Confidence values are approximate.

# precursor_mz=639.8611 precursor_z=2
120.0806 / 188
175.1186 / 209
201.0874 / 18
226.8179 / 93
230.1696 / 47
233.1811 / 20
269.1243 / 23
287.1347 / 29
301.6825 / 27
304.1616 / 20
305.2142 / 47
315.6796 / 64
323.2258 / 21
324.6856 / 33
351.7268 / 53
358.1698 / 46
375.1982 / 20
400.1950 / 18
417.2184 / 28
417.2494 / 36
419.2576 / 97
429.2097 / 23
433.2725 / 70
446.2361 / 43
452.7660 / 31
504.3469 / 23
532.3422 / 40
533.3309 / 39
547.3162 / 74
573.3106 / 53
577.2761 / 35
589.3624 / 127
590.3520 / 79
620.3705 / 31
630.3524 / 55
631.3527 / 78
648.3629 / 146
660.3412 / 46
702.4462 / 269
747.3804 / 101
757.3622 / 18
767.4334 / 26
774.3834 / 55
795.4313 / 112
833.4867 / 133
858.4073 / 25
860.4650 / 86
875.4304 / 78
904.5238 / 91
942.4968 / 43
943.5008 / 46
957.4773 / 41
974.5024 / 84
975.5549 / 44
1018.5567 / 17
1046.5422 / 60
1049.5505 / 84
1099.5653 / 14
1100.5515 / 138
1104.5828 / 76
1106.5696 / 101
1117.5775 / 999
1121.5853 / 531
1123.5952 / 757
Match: (tmtpro)-NLGLMAAER [80%]; (tmtpro)-NIGLMAAER [15%]
Leucine and isoleucine cannot be told apart here.
Peak assignments (first sequence):
120.0806 / 188 = ?
175.1186 / 209 = y1+
201.0874 / 18 = ?
226.8179 / 93 = ?
230.1696 / 47 = ?
233.1811 / 20 = ?
269.1243 / 23 = ?
287.1347 / 29 = y2-NH3+
301.6825 / 27 = ?
304.1616 / 20 = y2+
305.2142 / 47 = whole tag
315.6796 / 64 = ?
323.2258 / 21 = ?
324.6856 / 33 = ?
351.7268 / 53 = ?
358.1698 / 46 = y3-NH3+
375.1982 / 20 = y3+
400.1950 / 18 = ?
417.2184 / 28 = ?
417.2494 / 36 = ?
419.2576 / 97 = b1+
429.2097 / 23 = y4-NH3+
433.2725 / 70 = ?
446.2361 / 43 = y4+
452.7660 / 31 = ?
504.3469 / 23 = a2+
532.3422 / 40 = b2+
533.3309 / 39 = ?
547.3162 / 74 = ?
573.3106 / 53 = ?
577.2761 / 35 = y5+
589.3624 / 127 = b3+
590.3520 / 79 = ?
620.3705 / 31 = ?
630.3524 / 55 = ?
631.3527 / 78 = p-NH3++
648.3629 / 146 = ?
660.3412 / 46 = ?
702.4462 / 269 = b4+
747.3804 / 101 = y7+
757.3622 / 18 = ?
767.4334 / 26 = ?
774.3834 / 55 = ?
795.4313 / 112 = ?
833.4867 / 133 = b5+
858.4073 / 25 = ?
860.4650 / 86 = y8+
875.4304 / 78 = ?
904.5238 / 91 = b6+
942.4968 / 43 = ?
943.5008 / 46 = ?
957.4773 / 41 = ?
974.5024 / 84 = ?
975.5549 / 44 = b7+
1018.5567 / 17 = ?
1046.5422 / 60 = ?
1049.5505 / 84 = ?
1099.5653 / 14 = ?
1100.5515 / 138 = ?
1104.5828 / 76 = ?
1106.5696 / 101 = ?
1117.5775 / 999 = ?
1121.5853 / 531 = ?
1123.5952 / 757 = ?
Further peaks fit a co-eluting peptide: (tmtpro)-QNTFFVTNSGVQNR/3 at m/z 639.34, with y3+ at 417.2184, b2+ at 547.3162, y5+ at 573.3106, b3+ at 648.3629, y6+ at 660.3412, y7+ at 774.3834, b4+ at 795.4313, y8+ at 875.4304, b5+ at 942.4968, y9+ at 974.5024

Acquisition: The digestion used trypsin. Instrument = Orbitrap Fusion Lumos.